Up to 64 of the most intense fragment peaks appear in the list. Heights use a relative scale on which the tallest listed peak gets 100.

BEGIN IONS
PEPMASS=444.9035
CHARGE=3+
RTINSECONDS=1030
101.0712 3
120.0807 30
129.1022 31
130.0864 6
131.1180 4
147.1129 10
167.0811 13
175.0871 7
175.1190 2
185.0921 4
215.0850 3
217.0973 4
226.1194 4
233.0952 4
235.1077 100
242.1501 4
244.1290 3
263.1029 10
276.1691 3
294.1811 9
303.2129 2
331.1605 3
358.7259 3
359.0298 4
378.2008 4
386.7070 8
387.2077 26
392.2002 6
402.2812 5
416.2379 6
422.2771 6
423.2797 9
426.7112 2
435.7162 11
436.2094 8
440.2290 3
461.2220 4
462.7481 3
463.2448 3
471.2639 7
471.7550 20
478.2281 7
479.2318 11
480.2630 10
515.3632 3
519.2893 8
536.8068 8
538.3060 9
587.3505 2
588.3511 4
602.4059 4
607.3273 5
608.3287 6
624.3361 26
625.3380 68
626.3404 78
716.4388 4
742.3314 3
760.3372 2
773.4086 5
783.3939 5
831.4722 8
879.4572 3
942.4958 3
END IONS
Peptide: EMLQDNSLVRK (prob. 0.99)
Mods: none
Molecular formula: C55H97N17O19S
Monoisotopic mass: 1331.6867 Da
Precursor mass error: +1.5 ppm
Explained intensity: 20%
Bond coverage: 9 of 10
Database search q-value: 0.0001
Protein match: Chaperone protein HtpG (htpG, B2UP42)
Residues: 324-334
Species: Akkermansia muciniphila
Residues whose order the peaks leave open: E1-M2
Peak identities:
| m/z | ion |
|---|---|
| 129.1022 | y1-H2O |
| 471.7550 | y8-NH3²⁺ |
| 480.2630 | y8²⁺ |
| 147.1129 | y1 |
| 831.4722 | y7 |
| 536.8068 | y9²⁺ |
| 471.2639 | y8-H2O²⁺ |
| 130.0864 | y1-NH3 |
| 416.2379 | y7²⁺ |
| 402.2812 | y3 |
| 716.4388 | y6 |
| 602.4059 | y5 |
| 233.0952 | a2 |
| 358.7259 | y6²⁺ |
| 515.3632 | y4 |
| 101.0712 | Q immonium |
| 942.4958 | y8-NH3 |
| 303.2129 | y2 |

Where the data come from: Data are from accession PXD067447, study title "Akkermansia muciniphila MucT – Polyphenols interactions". The sample was taken from Akkermansia muciniphila ATCC BAA-835. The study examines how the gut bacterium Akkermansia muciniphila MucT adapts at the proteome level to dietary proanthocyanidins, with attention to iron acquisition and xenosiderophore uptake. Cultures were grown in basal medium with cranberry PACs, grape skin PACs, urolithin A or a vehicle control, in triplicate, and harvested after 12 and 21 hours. The sample: strain: MucT (ATCC BAA-835); material: cells; medium: basal medium; treatment: vehicle control; time: 12 h. Peptides were produced with trypsin as the protease. The instrument was Orbitrap Exploris 480, and the fragmentation method was HCD.